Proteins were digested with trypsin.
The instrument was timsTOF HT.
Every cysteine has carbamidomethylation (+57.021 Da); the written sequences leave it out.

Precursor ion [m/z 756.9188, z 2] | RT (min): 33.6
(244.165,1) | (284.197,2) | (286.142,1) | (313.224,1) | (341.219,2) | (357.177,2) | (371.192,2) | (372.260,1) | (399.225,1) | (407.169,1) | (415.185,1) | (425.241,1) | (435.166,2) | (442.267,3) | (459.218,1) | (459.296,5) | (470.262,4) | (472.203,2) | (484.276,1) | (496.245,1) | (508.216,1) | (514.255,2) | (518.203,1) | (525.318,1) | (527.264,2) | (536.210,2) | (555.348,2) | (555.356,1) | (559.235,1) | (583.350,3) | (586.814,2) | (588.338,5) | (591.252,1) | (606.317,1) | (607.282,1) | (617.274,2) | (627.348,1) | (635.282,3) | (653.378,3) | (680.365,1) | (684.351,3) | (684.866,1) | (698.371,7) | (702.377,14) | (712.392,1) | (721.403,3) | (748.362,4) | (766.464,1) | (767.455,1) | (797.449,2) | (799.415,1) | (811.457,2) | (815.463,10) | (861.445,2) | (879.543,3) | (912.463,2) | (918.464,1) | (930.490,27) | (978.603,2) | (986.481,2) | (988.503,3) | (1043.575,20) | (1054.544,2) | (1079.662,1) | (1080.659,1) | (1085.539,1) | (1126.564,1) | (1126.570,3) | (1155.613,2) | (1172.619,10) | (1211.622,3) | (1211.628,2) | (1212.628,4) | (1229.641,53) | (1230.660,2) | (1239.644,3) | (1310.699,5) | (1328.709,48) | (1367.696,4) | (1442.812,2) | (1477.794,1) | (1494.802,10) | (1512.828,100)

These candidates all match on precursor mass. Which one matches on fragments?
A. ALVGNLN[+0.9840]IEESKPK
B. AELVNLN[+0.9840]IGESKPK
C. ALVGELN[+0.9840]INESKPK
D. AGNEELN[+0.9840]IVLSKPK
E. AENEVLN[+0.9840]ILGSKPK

C.

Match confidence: near certain
Marked peaks: y2 = 244.165, b3 = 284.197, int. VGE = 286.142, a4 = 313.224, b4 = 341.219, int. INE = 357.177, y3 = 372.260, y7-H2O^2+ = 399.225, int. GELN[+0.9840] = 415.185, y4-NH3 = 442.267, int. NESK = 459.218, y4 = 459.296, b5 = 470.262, int. N[+0.9840]INE = 472.203, a6 = 555.348, b6 = 583.350, y10^2+ = 586.814, y5 = 588.338, y11-H2O^2+ = 606.317, b7-H2O = 680.365, b7 = 698.371, y6 = 702.377, y13-H2O^2+ = 712.392, y13^2+ = 721.403, y7-H2O = 797.449, b8 = 811.457, y7 = 815.463, y8 = 930.490, y9 = 1043.575, b10 = 1054.544, y10 = 1172.619, y11-H2O = 1211.628, y11-NH3 = 1212.628, y11 = 1229.641, y12-H2O = 1310.699, y12 = 1328.709, prec = 1512.828